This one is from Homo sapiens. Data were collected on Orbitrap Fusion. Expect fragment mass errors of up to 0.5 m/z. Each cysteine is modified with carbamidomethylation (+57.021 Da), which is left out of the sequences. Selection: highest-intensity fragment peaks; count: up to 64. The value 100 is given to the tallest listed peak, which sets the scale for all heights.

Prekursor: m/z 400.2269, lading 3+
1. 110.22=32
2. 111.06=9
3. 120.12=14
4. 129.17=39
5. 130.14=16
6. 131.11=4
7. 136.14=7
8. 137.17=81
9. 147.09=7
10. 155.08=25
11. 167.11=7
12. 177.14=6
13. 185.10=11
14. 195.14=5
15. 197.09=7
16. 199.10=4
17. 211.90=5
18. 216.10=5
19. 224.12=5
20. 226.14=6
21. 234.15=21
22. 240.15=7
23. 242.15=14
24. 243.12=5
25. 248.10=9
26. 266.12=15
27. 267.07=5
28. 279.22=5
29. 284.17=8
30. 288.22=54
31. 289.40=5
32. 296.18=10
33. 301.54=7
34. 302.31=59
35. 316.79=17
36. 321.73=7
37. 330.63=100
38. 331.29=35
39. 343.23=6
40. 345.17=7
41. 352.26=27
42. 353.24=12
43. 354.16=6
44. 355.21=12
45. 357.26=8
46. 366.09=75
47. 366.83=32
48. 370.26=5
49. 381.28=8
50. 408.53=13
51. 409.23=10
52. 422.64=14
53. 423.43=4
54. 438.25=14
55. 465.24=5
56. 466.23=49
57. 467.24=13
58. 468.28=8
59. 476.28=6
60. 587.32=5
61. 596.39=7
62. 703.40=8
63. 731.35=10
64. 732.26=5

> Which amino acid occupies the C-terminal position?
Lysine, symbol K.

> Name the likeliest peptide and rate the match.
R[Label:13C(6)15N(4)]ELGHGALAEK[Label:13C(6)15N(2)] (prob. 0.99)

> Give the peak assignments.
330.63 is b6 2+; 137.17 is y1-H2O; 366.09 is b7 2+; 302.31 is b5 2+; 466.23 is b4; 110.22 is Imm-H; 155.08 is y1; 266.12 is y2-H2O; 422.64 is b8 2+; 438.25 is a4; 467.24 is b4 isotope; 355.21 is y3; 731.35 is b7; 409.23 is b3; 296.18 is b2; 357.26 is b7-H2O 2+; 381.28 is a3; 284.17 is y2; 596.39 is y6; 732.26 is b7 isotope

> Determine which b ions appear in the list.
b2, b3, b4, b5, b6, b7 and b8.

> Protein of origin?
Polyribonucleotide nucleotidyltransferase 1, mitochondrial (PNPT1, Q8TCS8), residues 446 to 456.

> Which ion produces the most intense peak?
Assignment for m/z 330.63: b6 2+, i.e. the first 6 residues (RELGHG), charge 2+.